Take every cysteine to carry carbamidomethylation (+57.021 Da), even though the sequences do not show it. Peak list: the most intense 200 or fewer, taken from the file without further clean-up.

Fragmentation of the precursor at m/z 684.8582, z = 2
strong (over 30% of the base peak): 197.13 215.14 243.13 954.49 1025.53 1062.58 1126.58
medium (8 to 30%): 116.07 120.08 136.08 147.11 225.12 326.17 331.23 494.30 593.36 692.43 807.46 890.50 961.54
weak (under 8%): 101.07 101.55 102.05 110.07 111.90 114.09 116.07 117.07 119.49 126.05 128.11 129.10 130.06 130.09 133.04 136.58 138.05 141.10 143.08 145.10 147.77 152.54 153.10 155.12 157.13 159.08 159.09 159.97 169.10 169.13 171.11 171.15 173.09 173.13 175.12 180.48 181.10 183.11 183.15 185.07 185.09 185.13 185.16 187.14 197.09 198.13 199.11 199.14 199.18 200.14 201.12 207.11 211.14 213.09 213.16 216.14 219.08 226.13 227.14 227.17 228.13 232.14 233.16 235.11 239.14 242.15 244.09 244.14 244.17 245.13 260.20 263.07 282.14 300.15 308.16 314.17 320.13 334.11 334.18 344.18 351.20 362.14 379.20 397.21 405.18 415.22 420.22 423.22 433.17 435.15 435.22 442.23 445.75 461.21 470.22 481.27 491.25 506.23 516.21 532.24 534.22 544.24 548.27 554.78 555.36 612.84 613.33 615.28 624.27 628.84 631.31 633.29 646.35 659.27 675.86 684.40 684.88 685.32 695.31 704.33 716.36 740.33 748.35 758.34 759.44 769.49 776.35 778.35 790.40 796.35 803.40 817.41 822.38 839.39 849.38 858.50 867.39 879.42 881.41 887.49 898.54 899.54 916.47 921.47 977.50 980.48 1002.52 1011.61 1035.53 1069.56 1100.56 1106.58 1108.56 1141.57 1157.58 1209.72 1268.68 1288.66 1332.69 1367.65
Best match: (ac)-TVTAM(ox)DVVYALK
How sure: leaning
Precursor neutral mass: 1367.702 Da
Peak labels: 215.14: a2; 1126.58: y10; 1062.58: y10-CH4SO; 954.49: y8; 1025.53: y9; 243.13: b2; 225.12: b2-H2O; 116.07: a1; 494.30: y4; 807.46: y7; 961.54: y9-CH4SO; 147.11: y1; 593.36: y5; 331.23: y3; 326.17: b3-H2O; 136.08: imm Y; 890.50: y8-CH4SO; 692.43: y6; 129.10: y1-H2O; 260.20: y2; 173.09: int. TA; 145.10: int. TA-CO; 344.18: b3; 201.12: int. VT; 216.14: a2 13C; 173.13: int. VT-CO; 397.21: b4-H2O; 435.15: int. TAM(ox)D; 130.09: y1-NH3; 199.14: int. VV; 433.17: int. AM(ox)DV; 362.14: int. M(ox)DV; 320.13: int. TAM(ox); 1108.56: y10-H2O; 244.14: b2 13C; 314.17: int. DVV; 263.07: int. M(ox)D; 613.33: y11^2; 461.21: int. M(ox)DVV; 415.22: b4; 659.27: b6-H2O; 758.34: b7-H2O; 235.11: int. YA; 219.08: int. AM(ox); 117.07: a1 13C; 776.35: b7; 675.86: prec-H2O^2; 544.24: b5-H2O; 554.78: y10-H2O^2; 334.11: int. AM(ox)D; 226.13: b2-H2O 13C; 334.18: int. VYA; 183.11: int. VT-H2O; 185.13: int. AL; 748.35: a7; 157.13: int. AL-CO; 207.11: int. YA-CO; 171.15: int. VV-CO

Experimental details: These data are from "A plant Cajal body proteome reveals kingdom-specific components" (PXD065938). Sample origin: Nicotiana benthamiana. Conditions of this sample: material: leaf nuclear fractions and isolated Cajal bodies; extract: fluorescence-activated sorted nuclei and particles, crosslink reversed; method: label-free, Orbitrap Exploris 480, top20 HCD; pooled peak list. The protease used was trypsin. Fragments with a clear isotope pattern were recalculated as singly charged ions.